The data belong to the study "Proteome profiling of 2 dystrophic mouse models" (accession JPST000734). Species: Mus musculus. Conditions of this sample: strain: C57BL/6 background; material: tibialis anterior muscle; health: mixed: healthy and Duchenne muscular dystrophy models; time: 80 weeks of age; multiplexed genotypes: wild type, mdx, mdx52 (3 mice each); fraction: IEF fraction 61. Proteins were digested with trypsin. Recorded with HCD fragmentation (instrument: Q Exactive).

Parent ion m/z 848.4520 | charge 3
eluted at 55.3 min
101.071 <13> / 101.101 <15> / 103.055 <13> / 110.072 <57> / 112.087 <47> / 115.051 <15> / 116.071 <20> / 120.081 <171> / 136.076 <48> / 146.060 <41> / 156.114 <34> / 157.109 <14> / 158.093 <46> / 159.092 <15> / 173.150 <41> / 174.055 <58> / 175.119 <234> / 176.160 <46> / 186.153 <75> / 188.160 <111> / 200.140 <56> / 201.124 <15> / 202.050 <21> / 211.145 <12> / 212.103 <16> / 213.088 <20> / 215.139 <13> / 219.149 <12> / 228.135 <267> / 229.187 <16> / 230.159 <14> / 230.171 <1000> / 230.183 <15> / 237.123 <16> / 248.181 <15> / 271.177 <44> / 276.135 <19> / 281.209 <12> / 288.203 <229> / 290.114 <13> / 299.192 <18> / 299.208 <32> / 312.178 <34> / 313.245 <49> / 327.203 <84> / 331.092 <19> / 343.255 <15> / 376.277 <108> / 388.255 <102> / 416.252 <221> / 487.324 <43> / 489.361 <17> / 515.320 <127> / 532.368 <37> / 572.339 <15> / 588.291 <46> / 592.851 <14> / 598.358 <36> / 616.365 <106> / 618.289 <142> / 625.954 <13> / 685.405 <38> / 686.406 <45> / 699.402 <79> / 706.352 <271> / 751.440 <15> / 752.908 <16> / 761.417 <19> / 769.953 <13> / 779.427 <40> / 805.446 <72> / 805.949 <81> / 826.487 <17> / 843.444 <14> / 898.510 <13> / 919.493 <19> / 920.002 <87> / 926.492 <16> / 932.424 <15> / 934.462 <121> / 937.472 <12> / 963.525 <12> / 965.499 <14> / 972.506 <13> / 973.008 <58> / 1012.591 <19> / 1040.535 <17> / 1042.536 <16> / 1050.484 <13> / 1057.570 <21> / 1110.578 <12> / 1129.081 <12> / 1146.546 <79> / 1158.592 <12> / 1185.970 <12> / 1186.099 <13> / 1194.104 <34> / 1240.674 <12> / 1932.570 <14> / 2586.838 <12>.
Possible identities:
1. [+229.1629]-WVTYFNK[+229.1629]PDIDAW[+31.9898]ELR, probability 0.85
2. something unlisted, probability 0.15
Elemental formula: C114[13C]8H177N25[15N]2O32
Calculated mass: 2542.3262 Da
Intensity explained: 62%
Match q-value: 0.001
Species: Mus musculus
Observed mass: 2542.334 Da
Fragment ions: 112.087 [imm R-NH3] | 120.081 [imm F] | 136.076 [imm Y] | 157.109 [y1-H2O] | 158.093 [y1-NH3] | 159.092 [imm W] | 175.119 [y1] | 201.124 [VT internal] | 213.088 [PD internal] | 230.171 [intact tag] | 271.177 [y2-NH3] | 288.203 [y2] | 290.114 [AW[+31.9898] internal] | 388.255 [a1] | 416.252 [b1] | 487.324 [a2] | 515.320 [b2] | 598.358 [b3-H2O] | 616.365 [b3] | 618.289 [y4-NH3] | 699.402 [b7++] | 706.352 [y5] | 761.417 [b4-H2O] | 779.427 [b4] | 805.446 [b9++] | 805.949 [b9++ iso1] | 919.493 [b11++] | 926.492 [b5] | 934.462 [y7] | 1040.535 [b6] | 1146.546 [y9]